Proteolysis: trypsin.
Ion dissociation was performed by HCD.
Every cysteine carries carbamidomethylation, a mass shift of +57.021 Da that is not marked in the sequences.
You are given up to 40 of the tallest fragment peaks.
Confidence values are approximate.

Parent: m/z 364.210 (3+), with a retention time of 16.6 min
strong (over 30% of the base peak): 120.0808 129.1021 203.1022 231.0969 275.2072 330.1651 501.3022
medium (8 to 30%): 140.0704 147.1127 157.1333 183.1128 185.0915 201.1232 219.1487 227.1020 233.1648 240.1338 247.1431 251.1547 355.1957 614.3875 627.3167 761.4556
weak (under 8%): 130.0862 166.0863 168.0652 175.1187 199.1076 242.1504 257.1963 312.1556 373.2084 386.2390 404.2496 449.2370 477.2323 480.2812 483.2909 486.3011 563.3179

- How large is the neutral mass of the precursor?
  Using (m/z − 1.00728) × 3, the mass is 1089.608 Da.

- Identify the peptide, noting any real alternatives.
  TEVFIPEKK, very high, 99%

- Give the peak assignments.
  120.0808 is F immonium, 129.1021 is y1-H2O, 130.0862 is y1-NH3, 147.1127 is y1, 199.1076 is int(PE-CO), 203.1022 is a2, 219.1487 is int(VF-CO), 227.1020 is int(PE), 231.0969 is b2, 242.1504 is y4-H2O++, 247.1431 is int(VF), 251.1547 is y4++, 257.1963 is y2-H2O, 275.2072 is y2, 312.1556 is b3-H2O, 330.1651 is b3, 355.1957 is int(PEK), 386.2390 is y3-H2O, 404.2496 is y3, 449.2370 is a4, 477.2323 is b4, 483.2909 is y4-H2O, 501.3022 is y4, 614.3875 is y5, 761.4556 is y6

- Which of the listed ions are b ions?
  b2, b3 and b4.

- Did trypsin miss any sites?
  1: after K8.

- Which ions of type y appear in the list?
  y1, y2, y3, y4, y5 and y6.

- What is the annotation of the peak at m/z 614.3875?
  Peak m/z 614.3875 -> y5: the last 5 residues (IPEKK), charge 1+.